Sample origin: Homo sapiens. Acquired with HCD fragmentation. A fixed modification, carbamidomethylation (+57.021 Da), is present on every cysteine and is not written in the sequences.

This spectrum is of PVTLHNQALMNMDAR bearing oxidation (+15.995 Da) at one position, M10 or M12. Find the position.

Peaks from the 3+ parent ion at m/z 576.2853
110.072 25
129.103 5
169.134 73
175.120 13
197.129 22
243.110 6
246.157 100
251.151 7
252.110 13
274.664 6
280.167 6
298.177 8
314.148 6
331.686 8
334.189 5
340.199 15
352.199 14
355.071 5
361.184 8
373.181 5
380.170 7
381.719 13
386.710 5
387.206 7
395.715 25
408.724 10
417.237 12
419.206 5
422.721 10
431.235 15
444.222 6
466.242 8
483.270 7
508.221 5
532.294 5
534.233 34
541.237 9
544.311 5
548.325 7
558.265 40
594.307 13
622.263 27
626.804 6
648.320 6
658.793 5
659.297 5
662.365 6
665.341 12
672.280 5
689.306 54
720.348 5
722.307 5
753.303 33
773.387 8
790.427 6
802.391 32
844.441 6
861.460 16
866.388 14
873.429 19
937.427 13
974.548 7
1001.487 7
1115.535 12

The ions y4 at 508.221 and y5 at 622.263 fit M12 and not M10. It is on M12, making the peptide PVTLHNQALMNM(+15.99)DAR.

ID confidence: 99%
Identified fragments: 110.072: immonium H, 169.134: a2, 175.120: y1, 197.129: b2, 243.110: internal NQ, 246.157: y2, 251.151: internal LH, 252.110: internal HN, 274.664: b5^2+, 280.167: b3-H2O, 298.177: b3, 314.148: internal NQA, 331.686: b6^2+, 334.189: internal TLH-H2O, 352.199: internal TLH, 361.184: y3, 380.170: internal HNQ, 386.710: b7-H2O^2+, 387.206: b7-NH3^2+, 395.715: b7^2+, 422.721: b8-NH3^2+, 431.235: b8^2+, 444.222: y4-CH4SO, 466.242: internal TLHN, 508.221: y4, 548.325: b5, 558.265: y5-CH4SO, 622.263: y5, 626.804: y11-CH4SO^2+, 658.793: y11^2+, 659.297: y11^2+ 13C, 662.365: b6, 689.306: y6-CH4SO, 753.303: y6, 790.427: b7, 802.391: y7-CH4SO, 844.441: b8-NH3, 861.460: b8, 866.388: y7, 873.429: y8-CH4SO, 937.427: y8, 974.548: b9, 1001.487: y9-CH4SO, 1115.535: y10-CH4SO